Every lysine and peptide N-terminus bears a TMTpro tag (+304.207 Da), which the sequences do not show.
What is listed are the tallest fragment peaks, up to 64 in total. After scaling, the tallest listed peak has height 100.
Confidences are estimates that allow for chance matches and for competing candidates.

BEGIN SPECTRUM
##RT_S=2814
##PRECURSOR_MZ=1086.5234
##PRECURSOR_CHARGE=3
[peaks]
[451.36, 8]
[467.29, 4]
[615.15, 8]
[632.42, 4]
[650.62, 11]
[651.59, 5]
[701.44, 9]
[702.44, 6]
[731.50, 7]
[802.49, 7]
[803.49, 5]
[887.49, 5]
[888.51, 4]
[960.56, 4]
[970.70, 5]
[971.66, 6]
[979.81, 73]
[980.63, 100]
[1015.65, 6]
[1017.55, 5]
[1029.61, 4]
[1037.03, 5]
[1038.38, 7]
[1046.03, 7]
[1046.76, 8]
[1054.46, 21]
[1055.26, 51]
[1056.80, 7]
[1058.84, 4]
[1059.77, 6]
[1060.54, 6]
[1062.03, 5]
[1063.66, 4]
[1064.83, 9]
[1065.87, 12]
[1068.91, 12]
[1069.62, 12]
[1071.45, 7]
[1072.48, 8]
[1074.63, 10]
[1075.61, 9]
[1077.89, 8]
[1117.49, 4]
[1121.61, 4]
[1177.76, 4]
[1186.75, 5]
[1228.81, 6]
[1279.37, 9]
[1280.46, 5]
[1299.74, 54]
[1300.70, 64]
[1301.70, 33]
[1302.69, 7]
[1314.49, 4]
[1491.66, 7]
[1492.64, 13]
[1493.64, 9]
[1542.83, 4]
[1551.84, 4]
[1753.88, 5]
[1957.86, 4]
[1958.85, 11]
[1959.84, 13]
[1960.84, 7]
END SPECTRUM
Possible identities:
- QAQVATGGGPGAPPGSQ(deam)PDYSAAWAEYYR (likely)
- QAQVATGGGPGAPPGSQPDYSAAWAEYYR selected as M+1 (long shot)
Precursor neutral mass: 3256.548 Da
Peak annotations, assuming the first:
y5: 701.44
y6: 887.49
y8: 1029.61
y12: 1491.66
y17: 1958.85
y17^2: 979.81
y18^2: 1015.65
b3: 632.42
b4: 731.50
b5: 802.49
b7: 960.56
b8: 1017.55
b9: 1074.63
b12: 1299.74
b12^2: 650.62
b20^2: 1071.45
b11^2 or b3-NH3: 615.15
b24^2 or y10: 1279.37
y17 M+1: 1959.84

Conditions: The biological material was derived from Homo sapiens. Sample details: strain: HEK293T; material: cultured cells; extract: AHA-labelled newly synthesized proteins, streptavidin enrichment. Peptides were produced with trypsin as the protease. The spectra come from Orbitrap Fusion Lumos, and fragmentation was by CID. Low-resolution MS/MS; allow 0.5 m/z on fragment masses.